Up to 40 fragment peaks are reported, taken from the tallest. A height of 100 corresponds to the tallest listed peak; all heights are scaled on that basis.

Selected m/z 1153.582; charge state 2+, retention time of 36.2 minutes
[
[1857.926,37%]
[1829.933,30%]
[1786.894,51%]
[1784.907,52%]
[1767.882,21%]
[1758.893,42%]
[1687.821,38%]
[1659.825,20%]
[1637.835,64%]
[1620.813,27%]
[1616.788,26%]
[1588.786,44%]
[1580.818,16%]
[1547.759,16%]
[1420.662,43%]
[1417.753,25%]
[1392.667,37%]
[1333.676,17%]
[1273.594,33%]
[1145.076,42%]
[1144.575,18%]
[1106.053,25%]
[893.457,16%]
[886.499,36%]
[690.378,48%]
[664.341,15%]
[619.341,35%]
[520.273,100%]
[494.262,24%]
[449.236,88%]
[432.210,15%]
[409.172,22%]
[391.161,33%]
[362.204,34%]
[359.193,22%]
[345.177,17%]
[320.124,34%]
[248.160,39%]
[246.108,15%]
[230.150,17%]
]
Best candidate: YSSALFGYNNRFPVAVASNTK (99%)
Modifications: none
Molecular formula: C105H156N28O31
Source protein: Uncharacterized protein (Fjoh_0601, A5FMD1)
Protein positions: 1761-1781
Species: Flavobacterium johnsoniae
Order not fixed by the main ion series: Y1-A4, N9-R11, P13-V14, T20-K21
Interpreted peaks: y2 (248.160), y3 (362.204), y4 (449.236), y5 (520.273), y6 (619.341), y7 (690.378), y9 (886.499), y13 (1417.753), y14 (1580.818), y15 (1637.835), y16 (1784.907), b4 (409.172), b11 (1273.594), b12 (1420.662), b14 (1616.788), b15 (1687.821), b16 (1786.894), b17 (1857.926), y2-H2O (230.150), y3-NH3 (345.177), y4-NH3 (432.210), y15-NH3 (1620.813), y16-NH3 (1767.882), b3-H2O (320.124), b4-H2O (391.161), a12 (1392.667), a14 (1588.786), a15 (1659.825), a16 (1758.893), a17 (1829.933), precursor-H2O(2+) (1144.575), precursor-NH3(2+) (1145.076), internal SSA (246.108), internal SSAL (359.193)

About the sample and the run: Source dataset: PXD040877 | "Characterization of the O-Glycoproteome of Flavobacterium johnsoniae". Sampled organism(s): Flavobacterium johnsoniae UW101. Conditions of this sample: strain: UW101; extract: SDS-PAGE gel bands, trypsin digest. The protein sample was treated with trypsin for digestion. The mass spectrometer used for acquisition was Orbitrap Fusion Lumos.